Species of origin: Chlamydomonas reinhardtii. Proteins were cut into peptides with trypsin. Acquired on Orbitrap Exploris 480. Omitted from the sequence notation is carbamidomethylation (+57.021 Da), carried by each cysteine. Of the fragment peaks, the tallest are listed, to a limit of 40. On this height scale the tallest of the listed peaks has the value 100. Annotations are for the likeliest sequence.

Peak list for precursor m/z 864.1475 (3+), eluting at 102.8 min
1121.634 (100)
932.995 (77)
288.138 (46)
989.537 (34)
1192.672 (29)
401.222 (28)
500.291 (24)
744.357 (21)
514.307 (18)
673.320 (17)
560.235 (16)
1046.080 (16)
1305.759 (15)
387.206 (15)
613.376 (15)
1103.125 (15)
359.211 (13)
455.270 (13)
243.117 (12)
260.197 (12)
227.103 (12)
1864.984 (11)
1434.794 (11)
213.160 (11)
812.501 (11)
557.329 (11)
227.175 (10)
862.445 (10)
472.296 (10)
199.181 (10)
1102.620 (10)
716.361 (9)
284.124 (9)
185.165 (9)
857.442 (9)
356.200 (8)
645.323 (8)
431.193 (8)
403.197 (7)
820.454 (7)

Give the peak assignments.
  260.197 y2 +IK
  557.329 y5 +PAE
  812.501 y7 +RV
  1121.634 y10 +PPD
  1192.672 y11 +A
  1305.759 y12 +L
  1434.794 y13 +E
  1864.984 y17
  932.995 y17^2
  989.537 y18^2 +L
  1046.080 y19^2 +I
  1102.620 y20^2 +L
  288.138 b3 +VGM
  387.206 b4 +V
  500.291 b5 +L
  613.376 b6 +I
  359.211 a4
  472.296 a5
  185.165 VL-CO internal
  199.181 LI-CO internal
  213.160 VL internal
  227.103 PE internal
  227.175 LI internal
  284.124 PEG internal
  401.222 GMVL internal
  431.193 PEGF internal
  560.235 PEGFE internal
  673.320 PEGFEL internal
  1103.125 y20^2 iso1

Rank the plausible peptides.
VGMVLILPEGFELAPPDRVPAEIK, probability 0.99

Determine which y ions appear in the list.
y2, y5, y7, y10, y11, y12, y13, y17, y18, y19 and y20.

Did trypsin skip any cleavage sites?
Yes; the enzyme missed 1, after R18.